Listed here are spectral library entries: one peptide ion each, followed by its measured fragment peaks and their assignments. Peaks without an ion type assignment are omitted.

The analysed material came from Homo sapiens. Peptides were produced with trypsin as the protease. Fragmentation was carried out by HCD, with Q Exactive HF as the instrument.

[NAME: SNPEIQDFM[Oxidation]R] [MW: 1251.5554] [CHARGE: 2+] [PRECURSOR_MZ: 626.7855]
       m/z  abundance assignment
================================
    60.045       0.23         a1
    70.066       1.00 P immonium
    84.045       0.12 E-H2O immonium
    86.097       0.75 L/I immonium
   101.071       0.09 Q immonium
   102.055       0.08 E immonium
   120.081       0.25 F immonium
   175.119       0.18         y1
   185.055       0.06     b2-NH3
   199.107       0.23 int(PE-CO)
   202.082       0.17         b2
   227.102       0.47    int(PE)
   340.186       0.06   int(PEI)
   405.225       0.06   y3-CH4SO
   526.247       0.07      y8 2+
   584.249       0.07         y4
   648.310       0.12   y5-CH4SO
   712.305       0.07         y5
   761.391       0.09   y6-CH4SO
   825.391       0.06         y6
Reliability: 99%